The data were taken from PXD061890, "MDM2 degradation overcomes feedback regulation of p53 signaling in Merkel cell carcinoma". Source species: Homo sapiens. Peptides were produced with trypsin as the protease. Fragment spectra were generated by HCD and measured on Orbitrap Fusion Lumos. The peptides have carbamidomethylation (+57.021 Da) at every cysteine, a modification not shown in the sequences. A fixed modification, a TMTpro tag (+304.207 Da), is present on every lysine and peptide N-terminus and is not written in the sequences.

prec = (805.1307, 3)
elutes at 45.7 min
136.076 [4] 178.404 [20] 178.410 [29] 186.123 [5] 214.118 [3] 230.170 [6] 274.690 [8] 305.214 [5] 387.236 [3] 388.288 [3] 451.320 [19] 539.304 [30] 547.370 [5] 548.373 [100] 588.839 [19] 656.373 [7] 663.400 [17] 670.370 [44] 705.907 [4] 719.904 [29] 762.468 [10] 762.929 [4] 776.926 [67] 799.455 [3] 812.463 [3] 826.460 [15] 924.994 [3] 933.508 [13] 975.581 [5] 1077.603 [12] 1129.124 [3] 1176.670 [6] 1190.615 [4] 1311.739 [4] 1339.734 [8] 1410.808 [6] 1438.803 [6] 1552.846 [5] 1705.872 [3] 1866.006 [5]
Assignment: LRPYQDVYVNVVDPK [secure, 99%]
Modified residues: only the fixed ones | Error: +1.7 ppm | Share of listed intensity explained: 83% | Bonds covered: 9 of 14 | Species: Homo sapiens | Neutral mass: 2412.370 Da
Peak assignments:
immonium Y: 136.076
int. VN-CO: 186.123
int. VN: 214.118
y2^2+: 274.690
whole tag: 305.214
y1: 451.320
b6^2+: 539.304
y2: 548.373
b7^2+: 588.839
y3: 663.400
b8^2+: 670.370
b9^2+: 719.904
y4: 762.468
b10^2+: 776.926
prec-NH3^3+: 799.455
b11^2+: 826.460
b13-NH3^2+: 924.994
b13^2+: 933.508
y6: 975.581
b6: 1077.603
b7: 1176.670
a8: 1311.739
b8: 1339.734
a9: 1410.808
b9: 1438.803
b10: 1552.846
b13: 1866.006